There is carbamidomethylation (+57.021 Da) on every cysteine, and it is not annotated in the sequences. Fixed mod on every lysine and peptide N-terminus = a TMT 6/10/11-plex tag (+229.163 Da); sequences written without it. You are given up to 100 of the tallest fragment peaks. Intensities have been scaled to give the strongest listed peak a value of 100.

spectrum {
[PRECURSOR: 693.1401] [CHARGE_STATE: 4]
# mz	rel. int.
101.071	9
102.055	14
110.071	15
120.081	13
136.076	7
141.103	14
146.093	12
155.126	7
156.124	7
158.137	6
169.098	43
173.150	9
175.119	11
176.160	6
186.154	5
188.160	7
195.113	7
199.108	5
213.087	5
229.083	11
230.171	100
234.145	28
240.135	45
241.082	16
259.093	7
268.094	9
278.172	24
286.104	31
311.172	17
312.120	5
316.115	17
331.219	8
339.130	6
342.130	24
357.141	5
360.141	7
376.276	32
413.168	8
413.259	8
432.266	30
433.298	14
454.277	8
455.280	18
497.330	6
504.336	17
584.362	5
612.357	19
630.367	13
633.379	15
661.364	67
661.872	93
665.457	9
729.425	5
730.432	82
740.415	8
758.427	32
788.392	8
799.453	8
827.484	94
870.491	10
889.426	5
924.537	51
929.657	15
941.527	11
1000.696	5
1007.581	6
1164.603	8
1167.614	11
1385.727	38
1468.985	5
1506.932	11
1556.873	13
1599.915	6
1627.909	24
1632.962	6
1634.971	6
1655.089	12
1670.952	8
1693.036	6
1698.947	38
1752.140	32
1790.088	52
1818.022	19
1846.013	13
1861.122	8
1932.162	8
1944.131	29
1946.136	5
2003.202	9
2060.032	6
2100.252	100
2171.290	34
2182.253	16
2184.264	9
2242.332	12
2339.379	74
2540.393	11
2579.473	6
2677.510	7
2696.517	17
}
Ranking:
1. TTPTQPSEQKAAFPPPEQK (99%)
Modifications: only the fixed ones | Calculated monoisotopic mass: 2768.5317 Da | Mass error: -0.2 ppm | Backbone bonds with an ion: 13 of 18 | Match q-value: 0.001 | Protein match: SR-related and CTD-associated factor 4 (SCAF4, O95104) | Precursor neutral mass: 2768.531 Da
Ions assigned: y1 (376.276), y2 (504.336), y3 (633.379), y4 (730.432), y5 (827.484), y6 (924.537), b1 (331.219), b2 (432.266), b4 (630.367), b5 (758.427), b10 (1556.873), b11 (1627.909), b12 (1698.947), b13 (1846.013), b4-H2O (612.357), b5-H2O (740.415), a11 (1599.915), a12 (1670.952), a13 (1818.022), internal-PSEQK (799.453), internal-PSEQKA (870.491), imm Q (101.071), imm E (102.055), imm F (120.081), tag ion (230.171)

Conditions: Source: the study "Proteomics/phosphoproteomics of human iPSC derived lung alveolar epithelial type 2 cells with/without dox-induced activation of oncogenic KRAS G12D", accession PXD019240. Taxon: Homo sapiens. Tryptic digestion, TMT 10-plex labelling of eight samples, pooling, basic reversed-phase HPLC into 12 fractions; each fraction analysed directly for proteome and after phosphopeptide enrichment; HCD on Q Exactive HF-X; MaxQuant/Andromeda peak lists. Recorded for this sample: strain: iPSC line with NKX2-1 GFP and SFTPC tdTomato reporters; material: iPSC-derived alveolar epithelial type 2 cells; genotype: doxycycline-inducible KRAS G12D in AAVS1; extract: whole proteome; tmt mix: doxycycline vs vehicle. The digesting enzyme was trypsin. The instrument was Q Exactive HF-X. Multiply charged fragments may be listed at their singly charged m/z, since the data were charge-deconvoluted.